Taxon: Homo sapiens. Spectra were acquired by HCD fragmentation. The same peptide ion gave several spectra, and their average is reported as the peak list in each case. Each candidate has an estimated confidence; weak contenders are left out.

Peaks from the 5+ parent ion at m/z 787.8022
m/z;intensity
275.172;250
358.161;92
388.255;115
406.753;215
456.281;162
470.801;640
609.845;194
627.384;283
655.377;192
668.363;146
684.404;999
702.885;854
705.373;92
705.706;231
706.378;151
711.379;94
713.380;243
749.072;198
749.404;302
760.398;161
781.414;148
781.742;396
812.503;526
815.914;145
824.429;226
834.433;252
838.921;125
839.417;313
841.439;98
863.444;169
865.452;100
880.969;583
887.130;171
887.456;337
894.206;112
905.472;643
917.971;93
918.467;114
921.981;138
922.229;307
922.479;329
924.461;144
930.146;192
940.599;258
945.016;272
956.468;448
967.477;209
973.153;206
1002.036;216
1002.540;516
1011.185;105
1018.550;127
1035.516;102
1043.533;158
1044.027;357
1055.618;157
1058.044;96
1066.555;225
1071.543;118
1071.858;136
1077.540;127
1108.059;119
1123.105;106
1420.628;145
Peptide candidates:
- SYLDKVQALEEANNDLENKIQDWYDKKGPAAIQK (prob. 99%)
Mods: none
Chemical formula: C174H272N46O58
Bond coverage: 23 of 33
Source protein: Keratin, type I cytoskeletal 9 (KRT9, P35527)
Position in protein: 166-199
Taxon: Homo sapiens
Peak assignments:
- y2, 275.172
- int. DLE, 358.161
- y3, 388.255
- y8^2+, 406.753
- int. LDKV, 456.281
- y9^2+, 470.801
- y11^2+, 609.845
- y6, 627.384
- y17^3+, 668.363
- y7, 684.404
- y12^2+, 702.885
- b6, 706.378
- y18^3+, 711.379
- y19^3+, 749.072
- y19^3+ isotope, 749.404
- y13^2+, 760.398
- y8, 812.503
- y14-NH3^2+, 815.914
- y14^2+, 824.429
- b7, 834.433
- y22^3+, 863.444
- y15^2+, 880.969
- y23^3+, 887.130
- b8-H2O, 887.456
- b8, 905.472
- y24^3+, 930.146
- y9, 940.599
- y16^2+, 945.016
- y25^3+, 973.153
- y17^2+, 1002.036
- b9, 1018.550
- y10, 1055.618
- y18-NH3^2+, 1058.044
- y18^2+, 1066.555
- y19^2+, 1123.105